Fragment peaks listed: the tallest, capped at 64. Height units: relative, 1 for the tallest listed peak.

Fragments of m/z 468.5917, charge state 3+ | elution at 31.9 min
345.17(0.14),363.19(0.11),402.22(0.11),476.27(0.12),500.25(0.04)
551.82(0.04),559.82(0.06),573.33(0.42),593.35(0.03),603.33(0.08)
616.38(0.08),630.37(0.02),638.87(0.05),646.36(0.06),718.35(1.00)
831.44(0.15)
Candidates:
#1 AFRVEDLPIESK (90%)
Calculated monoisotopic mass: 1402.7456 Da
Mass error: +5.4 ppm
Explained intensity: 76%
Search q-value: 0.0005
Stretches of unproven order: A1-E5, E10-K12
Peak identities:
* 363.19 = y3
* 476.27 = y4
* 573.33 = y5
* 603.33 = b5
* 718.35 = b6
* 831.44 = b7
* 500.25 = internal RVED

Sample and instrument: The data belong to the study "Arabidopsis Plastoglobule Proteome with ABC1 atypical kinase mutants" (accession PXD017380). Species sampled: Arabidopsis thaliana. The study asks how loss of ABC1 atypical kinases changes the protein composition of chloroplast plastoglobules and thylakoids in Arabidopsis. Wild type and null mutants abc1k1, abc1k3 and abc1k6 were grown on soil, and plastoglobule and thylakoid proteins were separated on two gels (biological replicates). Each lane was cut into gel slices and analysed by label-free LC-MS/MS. Experimental condition: strain: Col-0; time: 2.5 weeks growth; medium: soil, 16 hour photoperiod. Protein digestion was performed with trypsin. The measurements were made on Q Exactive.